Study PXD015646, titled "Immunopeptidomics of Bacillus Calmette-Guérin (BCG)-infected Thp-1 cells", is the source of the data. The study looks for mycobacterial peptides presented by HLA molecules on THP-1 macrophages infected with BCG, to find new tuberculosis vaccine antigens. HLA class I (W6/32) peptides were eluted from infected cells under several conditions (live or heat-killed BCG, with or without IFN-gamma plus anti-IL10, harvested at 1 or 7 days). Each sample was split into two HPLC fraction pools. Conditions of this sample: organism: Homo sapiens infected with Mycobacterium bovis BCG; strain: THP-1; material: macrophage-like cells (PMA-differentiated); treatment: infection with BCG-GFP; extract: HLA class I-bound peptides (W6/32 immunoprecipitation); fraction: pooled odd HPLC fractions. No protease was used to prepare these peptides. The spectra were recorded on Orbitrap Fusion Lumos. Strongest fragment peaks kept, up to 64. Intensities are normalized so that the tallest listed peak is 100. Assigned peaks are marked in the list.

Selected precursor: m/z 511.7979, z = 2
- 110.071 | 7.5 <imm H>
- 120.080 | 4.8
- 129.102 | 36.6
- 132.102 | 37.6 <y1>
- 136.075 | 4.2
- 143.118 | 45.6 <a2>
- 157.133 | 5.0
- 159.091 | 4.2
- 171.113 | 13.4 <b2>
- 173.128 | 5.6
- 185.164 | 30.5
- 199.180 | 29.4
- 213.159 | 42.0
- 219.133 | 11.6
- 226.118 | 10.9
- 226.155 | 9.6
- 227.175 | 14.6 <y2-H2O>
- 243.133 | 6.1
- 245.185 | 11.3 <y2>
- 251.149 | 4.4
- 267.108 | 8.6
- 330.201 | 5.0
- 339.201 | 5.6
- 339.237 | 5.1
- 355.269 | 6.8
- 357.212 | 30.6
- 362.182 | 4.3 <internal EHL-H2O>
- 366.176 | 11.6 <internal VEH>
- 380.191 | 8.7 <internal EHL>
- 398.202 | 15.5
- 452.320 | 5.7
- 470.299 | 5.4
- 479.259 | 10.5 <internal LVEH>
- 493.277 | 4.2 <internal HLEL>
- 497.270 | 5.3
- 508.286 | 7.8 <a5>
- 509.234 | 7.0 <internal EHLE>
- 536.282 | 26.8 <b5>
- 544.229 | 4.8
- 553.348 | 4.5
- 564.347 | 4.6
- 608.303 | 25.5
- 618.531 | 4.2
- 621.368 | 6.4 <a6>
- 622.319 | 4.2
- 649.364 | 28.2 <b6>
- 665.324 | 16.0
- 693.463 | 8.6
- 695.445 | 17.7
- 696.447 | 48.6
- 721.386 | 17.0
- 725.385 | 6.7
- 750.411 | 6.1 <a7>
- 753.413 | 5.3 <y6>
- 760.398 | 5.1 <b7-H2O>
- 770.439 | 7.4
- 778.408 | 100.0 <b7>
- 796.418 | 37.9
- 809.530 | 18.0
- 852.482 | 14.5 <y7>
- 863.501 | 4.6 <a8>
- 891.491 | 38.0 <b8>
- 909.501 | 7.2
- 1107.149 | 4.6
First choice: GLVEHLELL (prob. 99%)
Formula: C47H79N11O14; Calculated monoisotopic mass: 1021.5808 Da; Backbone bonds with an ion: 6 of 8; Measured neutral mass: 1021.581 Da